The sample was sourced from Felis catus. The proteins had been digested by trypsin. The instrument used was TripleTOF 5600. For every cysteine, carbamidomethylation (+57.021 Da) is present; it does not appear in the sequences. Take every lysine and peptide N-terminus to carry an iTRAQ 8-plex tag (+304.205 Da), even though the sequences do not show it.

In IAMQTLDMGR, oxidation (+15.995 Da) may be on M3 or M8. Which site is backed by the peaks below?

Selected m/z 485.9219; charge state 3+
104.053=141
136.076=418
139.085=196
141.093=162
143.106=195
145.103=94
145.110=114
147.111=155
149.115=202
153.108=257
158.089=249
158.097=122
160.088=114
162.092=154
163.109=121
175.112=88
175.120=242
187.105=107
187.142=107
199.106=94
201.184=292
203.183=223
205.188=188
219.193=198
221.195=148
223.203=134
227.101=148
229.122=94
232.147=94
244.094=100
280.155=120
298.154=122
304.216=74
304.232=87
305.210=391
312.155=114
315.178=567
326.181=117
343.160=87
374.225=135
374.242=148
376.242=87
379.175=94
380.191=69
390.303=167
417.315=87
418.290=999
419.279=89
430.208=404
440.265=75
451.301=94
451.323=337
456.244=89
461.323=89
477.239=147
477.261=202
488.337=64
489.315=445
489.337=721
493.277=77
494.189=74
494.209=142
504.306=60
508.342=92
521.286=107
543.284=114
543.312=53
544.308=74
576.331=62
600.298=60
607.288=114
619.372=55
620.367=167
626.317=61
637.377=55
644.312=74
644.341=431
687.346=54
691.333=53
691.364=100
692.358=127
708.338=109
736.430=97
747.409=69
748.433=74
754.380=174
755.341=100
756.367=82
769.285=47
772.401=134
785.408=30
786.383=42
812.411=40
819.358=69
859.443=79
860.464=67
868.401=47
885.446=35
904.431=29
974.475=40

y4 at 494.209, y5 at 607.288 and b3 at 620.367 can be matched with the modification on M8, but not with it on M3. The modification resides on M8; written in full, IAMQTLDM(+15.99)GR.

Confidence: secure
Assignments:
175.12: y1
379.18: y3
494.21: y4
607.29: y5
708.34: y6
418.29: b1
489.34: b2
620.37: b3
748.43: b4
315.18: y3-CH4SO
430.21: y4-CH4SO
644.34: y6-CH4SO
772.40: y7-CH4SO
819.36: y7-NH3
974.48: y9-CH4SO
390.30: a1
104.05: imm M